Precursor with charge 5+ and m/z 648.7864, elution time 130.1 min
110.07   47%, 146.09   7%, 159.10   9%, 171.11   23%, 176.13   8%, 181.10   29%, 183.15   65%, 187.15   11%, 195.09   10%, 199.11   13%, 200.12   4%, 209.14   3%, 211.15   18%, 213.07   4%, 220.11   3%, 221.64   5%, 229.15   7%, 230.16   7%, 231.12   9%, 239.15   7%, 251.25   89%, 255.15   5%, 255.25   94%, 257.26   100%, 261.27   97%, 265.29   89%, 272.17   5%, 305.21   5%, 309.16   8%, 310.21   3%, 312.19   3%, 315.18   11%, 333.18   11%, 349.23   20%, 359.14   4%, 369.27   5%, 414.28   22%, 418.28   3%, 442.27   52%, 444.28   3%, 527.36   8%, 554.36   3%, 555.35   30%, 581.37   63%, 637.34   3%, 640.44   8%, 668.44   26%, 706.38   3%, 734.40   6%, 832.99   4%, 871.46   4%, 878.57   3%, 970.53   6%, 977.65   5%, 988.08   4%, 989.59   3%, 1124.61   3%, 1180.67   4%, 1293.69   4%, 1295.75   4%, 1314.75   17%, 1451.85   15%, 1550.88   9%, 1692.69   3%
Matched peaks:
110.07: immonium H
221.64: b1^2+
255.15: y2-NH3
272.17: y2
305.21: whole tag
312.19: int(PTL)
359.14: int(C(+57.02)PT)
414.28: a1
442.27: b1
527.36: a2
555.35: b2
581.37: y5
640.44: a3
668.44: b3
734.40: int(GEK(+304.21)D)
878.57: b5
977.65: b6
988.08: y15^2+
1314.75: y9
1451.85: y10
1550.88: y11
Possible sequences:
1) (+304.21)-HLLPLVQC(+57.02)PTLIVHGEK(+304.21)DPLVPR, 0.99
PTMs: a TMTpro tag on the N-terminus, carbamidomethylation on C8 and a TMTpro tag on K17 | Calculated mass: 3238.8873 Da | Error: +2.6 ppm | Precursor neutral mass: 3238.896 Da | Order taken from the database: P4-L5, Q7-C8, P9-I12, G15-D18, P19-V21, P22-R23

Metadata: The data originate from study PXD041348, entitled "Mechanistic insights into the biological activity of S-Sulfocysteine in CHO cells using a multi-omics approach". Sample origin: Cricetulus griseus. The sample: run type: fraction series; strain: CHO-K1 GS; material: cells; extract: tryptic peptides, high pH reversed-phase fraction; fraction: fraction 4. Digestion enzyme: trypsin. What were the spectra measured on? timsTOF Pro.